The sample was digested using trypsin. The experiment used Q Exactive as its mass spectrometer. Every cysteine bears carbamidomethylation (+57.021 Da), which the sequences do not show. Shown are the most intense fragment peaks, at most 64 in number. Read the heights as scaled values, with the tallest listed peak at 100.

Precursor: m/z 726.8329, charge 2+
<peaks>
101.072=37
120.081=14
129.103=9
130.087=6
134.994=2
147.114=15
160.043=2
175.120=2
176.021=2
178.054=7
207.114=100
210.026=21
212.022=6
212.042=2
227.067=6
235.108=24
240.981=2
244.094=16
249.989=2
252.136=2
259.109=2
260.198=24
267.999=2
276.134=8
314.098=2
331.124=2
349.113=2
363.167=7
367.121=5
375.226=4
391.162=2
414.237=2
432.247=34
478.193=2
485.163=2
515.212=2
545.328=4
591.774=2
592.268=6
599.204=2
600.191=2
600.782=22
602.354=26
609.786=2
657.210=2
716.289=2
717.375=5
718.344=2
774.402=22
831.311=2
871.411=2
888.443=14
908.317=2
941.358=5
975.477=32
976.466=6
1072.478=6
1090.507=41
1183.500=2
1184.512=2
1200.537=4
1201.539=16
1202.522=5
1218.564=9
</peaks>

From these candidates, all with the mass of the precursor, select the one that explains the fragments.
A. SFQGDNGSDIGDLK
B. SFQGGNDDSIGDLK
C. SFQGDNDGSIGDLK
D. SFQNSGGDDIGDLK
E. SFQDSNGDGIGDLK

The answer is E. Match counts for b and y ions: 10 for A, 11 for B, 10 for C, 11 for D and 16 for E.

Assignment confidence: very strong
Matched peaks:
  101.07 immonium Q
  120.08 immonium F
  129.10 y1-H2O
  130.09 y1-NH3
  147.11 y1
  207.11 a2
  235.11 b2
  244.09 QD internal
  260.20 y2
  276.13 FQ internal
  331.12 QDS internal
  363.17 b3
  375.23 y3
  391.16 FQD internal
  414.24 y4-H2O
  432.25 y4
  478.19 b4
  545.33 y5
  600.78 y12-H2O²⁺
  602.35 y6
  609.79 y12²⁺
  717.38 y7
  774.40 y8
  871.41 y9-NH3
  888.44 y9
  975.48 y10
  1090.51 y11
  1201.54 y12-NH3
  1218.56 y12